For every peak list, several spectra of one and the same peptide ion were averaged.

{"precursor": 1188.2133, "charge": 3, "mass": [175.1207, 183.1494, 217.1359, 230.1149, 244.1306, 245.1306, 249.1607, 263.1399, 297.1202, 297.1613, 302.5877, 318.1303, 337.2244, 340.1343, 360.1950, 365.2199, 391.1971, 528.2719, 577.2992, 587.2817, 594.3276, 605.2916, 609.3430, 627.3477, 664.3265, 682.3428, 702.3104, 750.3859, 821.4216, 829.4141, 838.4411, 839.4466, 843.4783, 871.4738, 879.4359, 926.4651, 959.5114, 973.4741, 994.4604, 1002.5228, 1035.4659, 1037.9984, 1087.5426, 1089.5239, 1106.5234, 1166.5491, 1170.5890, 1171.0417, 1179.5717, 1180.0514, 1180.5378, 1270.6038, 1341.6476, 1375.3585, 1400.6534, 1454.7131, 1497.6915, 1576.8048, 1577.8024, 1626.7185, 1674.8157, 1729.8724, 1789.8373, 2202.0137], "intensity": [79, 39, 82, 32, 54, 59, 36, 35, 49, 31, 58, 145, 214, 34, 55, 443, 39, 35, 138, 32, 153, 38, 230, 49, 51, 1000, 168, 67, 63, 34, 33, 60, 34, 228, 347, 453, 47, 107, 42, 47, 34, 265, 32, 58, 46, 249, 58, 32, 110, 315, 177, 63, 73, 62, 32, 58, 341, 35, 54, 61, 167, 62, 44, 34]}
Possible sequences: {"C[Carbamidomethyl]IYDIC[Carbamidomethyl]YAKTAEERDGYIAYIDELYNANR": "probable, 90%"}
PTMs: carbamidomethylation on C1 and carbamidomethylation on C6
Theoretical neutral mass: 3561.6181 Da
Share of listed intensity explained: 32%
Cleavages seen: 12 of 28
Residues whose order the peaks leave open: C1-E12, G16-Y17, Y20-I21, L24-N26, A27-N28
Marked peaks: y1 (175.1207); y3 (360.1950); int. LYN (391.1971); y6 (750.3859); y7 (879.4359); y16²⁺ (973.4741); y8 (994.4604); y17²⁺ (1037.9984); y9-H2O (1089.5239); y20-H2O²⁺ (1179.5717); y20-NH3²⁺ (1180.0514); y20-NH3²⁺ isotope (1180.5378); y10 (1270.6038); y11 (1341.6476); y12 (1454.7131); y25-NH3²⁺ (1497.6915); y14 (1674.8157); y15 (1789.8373)

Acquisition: The biological source of the sample is Escherichia coli. Fragmentation mode: HCD.